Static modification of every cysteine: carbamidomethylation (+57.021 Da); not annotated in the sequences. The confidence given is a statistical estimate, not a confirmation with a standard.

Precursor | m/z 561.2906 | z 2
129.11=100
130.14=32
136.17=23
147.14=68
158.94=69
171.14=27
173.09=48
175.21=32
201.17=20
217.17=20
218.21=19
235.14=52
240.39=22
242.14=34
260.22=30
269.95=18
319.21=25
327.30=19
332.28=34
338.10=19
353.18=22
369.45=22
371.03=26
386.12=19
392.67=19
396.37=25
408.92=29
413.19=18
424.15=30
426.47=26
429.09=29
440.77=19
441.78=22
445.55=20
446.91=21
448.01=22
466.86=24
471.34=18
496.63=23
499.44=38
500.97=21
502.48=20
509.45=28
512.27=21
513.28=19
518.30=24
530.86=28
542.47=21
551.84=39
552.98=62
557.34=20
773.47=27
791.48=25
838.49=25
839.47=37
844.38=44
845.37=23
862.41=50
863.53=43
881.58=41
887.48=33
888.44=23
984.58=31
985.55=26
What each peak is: 147.14 = y1 +K; 260.22 = y2 +I; 499.44 = y5 +PAA; 887.48 = y8 +DWS; 984.58 = y9 +P; 235.14 = b2 +HP; 791.48 = b7; 396.37 = b7 2+; 862.41 = b8 +A; 129.11 = y1-H2O; 242.14 = y2-H2O; 217.17 = b2-H2O; 518.30 = b4-H2O; 844.38 = b8-H2O; 158.94 = imm. W; 845.37 = b8-H2O 13C; 888.44 = y8 13C
Call: HPDWSPAAIK, near certain
Chemical formula: C52H76N14O14
Monoisotopic mass: 1120.5665 Da
Precursor mass error: +0.1 ppm
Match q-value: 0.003
Observed mass: 1120.567 Da
Order taken from the database: D3-S5, P6-A7

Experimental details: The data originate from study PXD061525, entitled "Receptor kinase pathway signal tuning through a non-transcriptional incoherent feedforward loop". organism=Arabidopsis thaliana. The sample: treatment: CLE45 peptide; material: seedlings; dose: 20 nM; time: 2 h treatment; extract: anti-GFP immunoprecipitate, MAKR5 gel band 60-100 kDa. Digestion protease: trypsin. Instrument | Orbitrap Fusion. Fragment tolerance: 0.5 m/z.